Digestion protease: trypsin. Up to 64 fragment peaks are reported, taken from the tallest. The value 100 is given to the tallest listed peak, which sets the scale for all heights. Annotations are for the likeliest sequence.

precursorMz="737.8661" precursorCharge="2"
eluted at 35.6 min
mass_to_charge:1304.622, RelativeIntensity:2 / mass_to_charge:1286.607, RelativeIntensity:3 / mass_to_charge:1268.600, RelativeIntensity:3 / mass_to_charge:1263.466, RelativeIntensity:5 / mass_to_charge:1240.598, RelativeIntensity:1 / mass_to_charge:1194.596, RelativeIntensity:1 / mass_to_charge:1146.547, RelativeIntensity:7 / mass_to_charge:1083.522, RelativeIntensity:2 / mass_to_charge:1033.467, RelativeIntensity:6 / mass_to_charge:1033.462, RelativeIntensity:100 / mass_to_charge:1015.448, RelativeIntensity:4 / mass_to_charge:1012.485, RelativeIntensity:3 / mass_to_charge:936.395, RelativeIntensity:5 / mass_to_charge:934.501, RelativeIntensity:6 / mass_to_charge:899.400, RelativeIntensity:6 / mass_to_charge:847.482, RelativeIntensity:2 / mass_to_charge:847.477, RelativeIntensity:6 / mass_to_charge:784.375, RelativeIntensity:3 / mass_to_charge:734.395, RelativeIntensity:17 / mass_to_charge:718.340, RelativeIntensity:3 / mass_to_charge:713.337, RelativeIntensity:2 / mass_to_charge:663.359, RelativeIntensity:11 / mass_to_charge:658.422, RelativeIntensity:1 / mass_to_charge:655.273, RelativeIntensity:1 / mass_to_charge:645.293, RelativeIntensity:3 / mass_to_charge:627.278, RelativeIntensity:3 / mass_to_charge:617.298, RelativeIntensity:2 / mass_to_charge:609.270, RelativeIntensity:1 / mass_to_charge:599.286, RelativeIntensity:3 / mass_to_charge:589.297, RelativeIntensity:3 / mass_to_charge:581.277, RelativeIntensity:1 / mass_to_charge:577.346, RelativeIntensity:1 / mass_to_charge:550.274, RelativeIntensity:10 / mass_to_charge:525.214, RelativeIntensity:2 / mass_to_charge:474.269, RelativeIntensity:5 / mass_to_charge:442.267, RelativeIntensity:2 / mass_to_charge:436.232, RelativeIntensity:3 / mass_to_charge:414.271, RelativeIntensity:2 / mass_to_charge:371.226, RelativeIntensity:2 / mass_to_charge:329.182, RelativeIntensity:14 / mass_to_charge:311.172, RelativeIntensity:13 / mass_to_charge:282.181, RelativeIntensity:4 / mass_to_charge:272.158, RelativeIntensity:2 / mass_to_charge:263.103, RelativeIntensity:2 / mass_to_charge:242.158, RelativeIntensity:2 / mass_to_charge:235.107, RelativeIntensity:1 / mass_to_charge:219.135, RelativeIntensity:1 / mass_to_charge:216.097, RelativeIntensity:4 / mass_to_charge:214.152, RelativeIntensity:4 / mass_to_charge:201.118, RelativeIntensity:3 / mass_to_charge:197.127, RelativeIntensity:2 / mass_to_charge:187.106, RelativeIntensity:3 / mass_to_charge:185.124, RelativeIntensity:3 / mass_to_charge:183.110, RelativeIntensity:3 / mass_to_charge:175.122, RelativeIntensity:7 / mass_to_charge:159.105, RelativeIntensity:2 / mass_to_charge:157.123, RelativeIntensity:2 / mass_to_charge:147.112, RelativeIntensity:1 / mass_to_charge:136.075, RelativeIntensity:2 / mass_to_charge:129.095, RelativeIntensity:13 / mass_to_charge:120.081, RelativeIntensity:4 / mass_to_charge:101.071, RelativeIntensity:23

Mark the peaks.
175.122: y1
474.269: y4
589.297: y5
718.340: y6
1033.462: y9
1146.547: y10
329.182: b3
442.267: b4
1015.448: y9-H2O
183.110: b2-H2O
311.172: b3-H2O
414.271: a4
216.097: int. SQ
101.071: Q immonium

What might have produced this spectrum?
LSQIPSMEDAIDR (confidence 99%)

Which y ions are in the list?
y1, y4, y5, y6, y9 and y10.